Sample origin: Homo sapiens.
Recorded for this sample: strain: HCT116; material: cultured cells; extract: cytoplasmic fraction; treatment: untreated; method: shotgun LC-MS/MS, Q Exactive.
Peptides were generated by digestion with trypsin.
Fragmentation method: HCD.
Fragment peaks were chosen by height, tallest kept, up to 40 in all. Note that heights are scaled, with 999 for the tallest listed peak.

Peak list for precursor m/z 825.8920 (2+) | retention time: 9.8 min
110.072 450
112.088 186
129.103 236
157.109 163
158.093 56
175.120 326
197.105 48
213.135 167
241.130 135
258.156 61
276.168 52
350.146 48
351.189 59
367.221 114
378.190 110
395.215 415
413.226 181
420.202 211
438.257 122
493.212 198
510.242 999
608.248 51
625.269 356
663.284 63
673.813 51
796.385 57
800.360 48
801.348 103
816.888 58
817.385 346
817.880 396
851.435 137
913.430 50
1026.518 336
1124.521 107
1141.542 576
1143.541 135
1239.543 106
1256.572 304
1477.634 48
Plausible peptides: {"RTHN(deam)DIIHNENMR": 0.99}
Error: +0.1 ppm
Explained intensity: 82%
Bonds covered: 9 of 12
Order not fixed by the main ion series: R1-T2, N9-E10, N11-M12
Fragment assignments: 175.120 = y1; 420.202 = y3; 663.284 = y5; 913.430 = y7; 1026.518 = y8; 1141.542 = y9; 1256.572 = y10; 258.156 = b2; 395.215 = b3; 510.242 = b4; 625.269 = b5; 851.435 = b7; 157.109 = y1-H2O; 158.093 = y1-NH3; 1124.521 = y9-NH3; 1239.543 = y10-NH3; 241.130 = b2-NH3; 378.190 = b3-NH3; 493.212 = b4-NH3; 608.248 = b5-NH3; 367.221 = a3; 816.888 = precursor-H2O++; 817.385 = precursor-NH3++; 110.072 = H immonium; 112.088 = R-NH3 immonium; 817.880 = precursor-NH3++ isotope